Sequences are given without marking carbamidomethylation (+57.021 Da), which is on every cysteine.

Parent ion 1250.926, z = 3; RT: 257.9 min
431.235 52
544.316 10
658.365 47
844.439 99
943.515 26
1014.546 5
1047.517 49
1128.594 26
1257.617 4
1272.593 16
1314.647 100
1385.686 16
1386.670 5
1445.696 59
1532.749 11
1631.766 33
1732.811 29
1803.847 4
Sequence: IVDPEDRNTTMLFGDAATATWMGENAVWNLGQAR
Probability correct: 90%
PTMs: none; Monoisotopic mass: 3749.7566 Da; Matched intensity: 91%; Species: Pseudomonas putida; Order not shown by the fragments: I1-M11, G14-T18, G31-R34
Assignments: 431.235: y4 | 544.316: y5 | 658.365: y6 | 844.439: y7 | 943.515: y8 | 1014.546: y9 | 1128.594: y10 | 1257.617: y11 | 1272.593: b11 | 1314.647: y12 | 1385.686: b12 | 1445.696: y13 | 1532.749: b13 | 1631.766: y14 | 1732.811: y15 | 1803.847: y16

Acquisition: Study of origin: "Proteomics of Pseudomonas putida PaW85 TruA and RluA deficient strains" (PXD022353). The biological source of the sample is Pseudomonas putida KT2440. Sample details: strain: PaW85 (KT2440 isogenic); material: whole cells; genotype: truA deletion; medium: M9 glucose + casamino acids; time: mid-log phase. The digest was prepared with trypsin. The instrument used was LTQ Orbitrap XL.